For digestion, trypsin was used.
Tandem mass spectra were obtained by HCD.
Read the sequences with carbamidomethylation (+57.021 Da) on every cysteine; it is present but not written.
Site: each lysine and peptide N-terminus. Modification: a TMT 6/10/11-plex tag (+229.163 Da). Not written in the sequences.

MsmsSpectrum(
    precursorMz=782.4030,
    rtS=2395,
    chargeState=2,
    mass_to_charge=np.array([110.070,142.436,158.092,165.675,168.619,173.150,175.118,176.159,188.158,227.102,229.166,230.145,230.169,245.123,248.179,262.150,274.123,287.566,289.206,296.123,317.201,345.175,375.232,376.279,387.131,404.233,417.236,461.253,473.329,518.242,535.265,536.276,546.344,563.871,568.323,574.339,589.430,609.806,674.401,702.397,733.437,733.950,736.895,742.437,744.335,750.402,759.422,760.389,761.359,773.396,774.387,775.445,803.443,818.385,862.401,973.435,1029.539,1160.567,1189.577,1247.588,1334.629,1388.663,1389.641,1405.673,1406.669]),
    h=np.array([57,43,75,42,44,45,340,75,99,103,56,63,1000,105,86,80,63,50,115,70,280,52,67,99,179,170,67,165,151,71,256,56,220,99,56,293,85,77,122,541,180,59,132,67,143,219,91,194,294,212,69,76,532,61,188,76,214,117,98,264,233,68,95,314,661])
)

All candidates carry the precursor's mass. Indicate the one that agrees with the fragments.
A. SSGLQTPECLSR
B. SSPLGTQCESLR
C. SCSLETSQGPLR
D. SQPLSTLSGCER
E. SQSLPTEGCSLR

It is A, SSGLQTPECLSR. Count the b and y ions that match: 16 for A, 7 for B, 3 for C, 4 for D and 8 for E.

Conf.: very high
Labelled peaks: 175.118 y1 | 262.150 y2 | 375.232 y3 | 535.265 y4 | 761.359 y6 | 862.401 y7 | 1160.567 y10 | 1247.588 y11 | 317.201 b1 | 404.233 b2 | 461.253 b3 | 574.339 b4 | 702.397 b5 | 803.443 b6 | 1029.539 b8 | 1189.577 b9 | 158.092 y1-NH3 | 245.123 y2-NH3 | 518.242 y4-NH3 | 744.335 y6-NH3 | 973.435 y8-NH3 | 289.206 a1 | 546.344 a4 | 674.401 a5 | 775.445 a6 | 773.396 precursor-H2O++ | 227.102 internal PE | 274.123 internal CL | 387.131 internal PEC | 230.169 intact tag